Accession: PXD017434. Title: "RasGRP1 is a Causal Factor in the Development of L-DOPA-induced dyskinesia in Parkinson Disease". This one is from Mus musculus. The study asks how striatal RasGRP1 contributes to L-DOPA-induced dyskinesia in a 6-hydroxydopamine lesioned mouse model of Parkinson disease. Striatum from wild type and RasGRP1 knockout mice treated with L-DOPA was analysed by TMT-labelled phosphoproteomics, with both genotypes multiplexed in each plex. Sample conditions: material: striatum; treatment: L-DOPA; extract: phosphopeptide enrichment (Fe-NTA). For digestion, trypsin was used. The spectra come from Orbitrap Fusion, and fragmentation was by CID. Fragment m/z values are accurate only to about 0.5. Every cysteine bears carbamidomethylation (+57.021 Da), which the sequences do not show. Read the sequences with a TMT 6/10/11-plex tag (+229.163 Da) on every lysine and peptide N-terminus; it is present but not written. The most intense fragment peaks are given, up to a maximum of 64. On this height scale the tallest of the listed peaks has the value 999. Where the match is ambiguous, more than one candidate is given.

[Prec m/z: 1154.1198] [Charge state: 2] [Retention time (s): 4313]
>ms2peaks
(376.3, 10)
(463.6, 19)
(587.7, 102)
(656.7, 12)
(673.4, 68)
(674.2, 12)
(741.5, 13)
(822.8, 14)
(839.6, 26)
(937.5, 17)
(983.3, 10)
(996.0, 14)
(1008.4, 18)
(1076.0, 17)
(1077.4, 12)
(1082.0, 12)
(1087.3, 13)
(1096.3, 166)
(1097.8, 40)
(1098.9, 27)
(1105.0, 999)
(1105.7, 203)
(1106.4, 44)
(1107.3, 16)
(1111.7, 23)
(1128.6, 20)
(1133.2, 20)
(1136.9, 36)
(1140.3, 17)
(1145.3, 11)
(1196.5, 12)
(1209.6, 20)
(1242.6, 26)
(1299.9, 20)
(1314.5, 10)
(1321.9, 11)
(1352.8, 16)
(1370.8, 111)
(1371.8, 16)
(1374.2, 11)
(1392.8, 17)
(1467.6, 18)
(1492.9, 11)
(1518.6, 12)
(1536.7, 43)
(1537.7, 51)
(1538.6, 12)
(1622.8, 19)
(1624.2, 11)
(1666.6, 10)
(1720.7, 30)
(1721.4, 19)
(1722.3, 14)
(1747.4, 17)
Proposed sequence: KPGNNEGSGAPS[Phospho]PLSK [0.99]
PTMs: phosphorylation on S12; Theoretical neutral mass: 2306.2240 Da; Precursor mass error: +0.4 ppm; Intensity explained: 60%; Protein: Clathrin coat assembly protein AP180 (Snap91, Q61548); Position in protein: 289-304; Order taken from the database: P2-E6, G7-S8, G9-A10, P11-S12, P13-K16
Peak annotations: 587.7 [b1]; 673.4 [y4]; 839.6 [y6-H3PO4]; 1105.0 [prec-H3PO4 2+]; 1111.7 [y10-H3PO4]; 1209.6 [y10]; 1242.6 [b8]; 1370.8 [b10]; 1371.8 [b10 M+1]; 1536.7 [b12-H3PO4]; 1537.7 [b12-H3PO4 M+1]; 1622.8 [y15-H3PO4]; 1720.7 [y15]